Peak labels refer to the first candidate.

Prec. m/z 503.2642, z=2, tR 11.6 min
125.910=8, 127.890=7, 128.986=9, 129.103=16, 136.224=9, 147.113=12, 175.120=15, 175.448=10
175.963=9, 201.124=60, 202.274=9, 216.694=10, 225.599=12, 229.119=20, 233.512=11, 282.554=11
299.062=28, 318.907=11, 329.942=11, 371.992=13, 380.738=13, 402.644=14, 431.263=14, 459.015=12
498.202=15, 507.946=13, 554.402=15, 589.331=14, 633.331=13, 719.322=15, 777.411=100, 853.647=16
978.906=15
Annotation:
147.113	y1 +K
431.263	y5
589.331	y7 +GT
777.411	y9 +ST
229.119	b2 +VE
129.103	y1-H2O
201.124	a2
Peptide: VESTGTGGGIK
Confidence: 90%
Next best: n/a
Molecular formula: C41H72N12O17; Theoretical neutral mass: 1004.5138 Da; Precursor mass error: +0.0 ppm; Backbone bonds with an ion: 4 of 10; Protein: Phosphate ABC transporter substrate-binding protein (THSYN_05760, A0A2K8U645); Taxon: Candidatus Thiodictyon; Precursor neutral mass: 1004.514 Da; Order not fixed by the main ion series: V1-E2, S3-T4, G5-T6, G7-I10

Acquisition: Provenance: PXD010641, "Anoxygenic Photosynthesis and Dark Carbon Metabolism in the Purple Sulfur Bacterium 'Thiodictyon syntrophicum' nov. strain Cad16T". Sampled organism(s): Candidatus Thiodictyon syntrophicum str. Cad16. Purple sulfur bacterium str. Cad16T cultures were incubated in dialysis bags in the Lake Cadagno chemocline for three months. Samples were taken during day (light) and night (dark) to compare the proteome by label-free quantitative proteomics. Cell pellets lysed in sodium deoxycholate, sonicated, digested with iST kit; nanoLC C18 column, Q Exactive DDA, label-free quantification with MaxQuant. Sample details: strain: Cad16T; genome: GCA_002813775.1; material: cells from in situ dialysis bag culture; medium: autotrophic Pfennig's medium II; setting: Lake Cadagno chemocline, in situ. Protein digestion was performed with trypsin. Run on Q Exactive, fragmented with HCD.